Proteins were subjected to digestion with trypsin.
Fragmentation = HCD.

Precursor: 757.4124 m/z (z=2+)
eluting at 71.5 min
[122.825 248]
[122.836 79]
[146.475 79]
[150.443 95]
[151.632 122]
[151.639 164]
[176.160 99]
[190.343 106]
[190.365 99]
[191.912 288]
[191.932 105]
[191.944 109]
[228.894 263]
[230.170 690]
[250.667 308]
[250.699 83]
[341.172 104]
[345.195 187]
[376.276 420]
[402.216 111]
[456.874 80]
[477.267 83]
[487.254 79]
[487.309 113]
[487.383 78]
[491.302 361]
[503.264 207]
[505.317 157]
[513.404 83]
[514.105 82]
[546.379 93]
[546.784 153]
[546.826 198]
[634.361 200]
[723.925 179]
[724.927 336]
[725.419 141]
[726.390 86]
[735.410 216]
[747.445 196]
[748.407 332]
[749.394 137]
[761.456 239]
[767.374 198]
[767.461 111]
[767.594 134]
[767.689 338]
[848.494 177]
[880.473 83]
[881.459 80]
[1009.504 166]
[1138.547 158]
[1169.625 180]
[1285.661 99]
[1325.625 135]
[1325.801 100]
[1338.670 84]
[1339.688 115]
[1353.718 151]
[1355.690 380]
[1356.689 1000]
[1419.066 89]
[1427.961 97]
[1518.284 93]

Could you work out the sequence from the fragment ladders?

With a charge of 2+, the precursor at m/z 757.4124 amounts to 1512.810 Da as a neutral molecule.

y ions: C-terminus first, starting mass water plus a proton (19.018):
y1 376.276: +357.258 = K(+229.16)
y2 505.317: +129.041 = E
y3 634.361: +129.044 = E
y4 747.445: +113.084 = L/I
y5 848.494: +101.049 = T
y? 1169.625: +321.131 = unidentified residues
Intact peptide (MH+) less the final y ion: 344.19 = D with the terminal +229.16

Reading the b ions from the N-terminus, with a proton (1.007) as the start:
b1 345.195: +344.188 = D with the terminal +229.16
b2 402.216: +57.021 = G
b3 503.264: +101.048 = T
b5 767.374: +264.110 = perhaps T + Y (order unknown)
b6 880.473: +113.099 = L/I
b7 1009.504: +129.031 = E
b8 1138.547: +129.043 = E
What remains between the final b ion and the whole peptide (MH+, less water)? 357.26 = K(+229.16)

Joining the ladders at b 503.264 and y 848.494: 163.07 = Y

The matched peptide reads [TMT6plex]-DGTYTLEEK[TMT6plex] and has a calculated mass of 1512.808 Da. The mass differences alone cannot distinguish L from I.

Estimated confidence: 99%
Fragment ions:
230.170  whole tag
376.276  y1
748.407  precursor-H2O 2+
503.264  b3
634.361  y3
767.374  b5
747.445  y4
345.195  b1
1169.625  y8
848.494  y5
1009.504  b7
1138.547  b8
505.317  y2
487.309  y2-H2O
402.216  b2
880.473  b6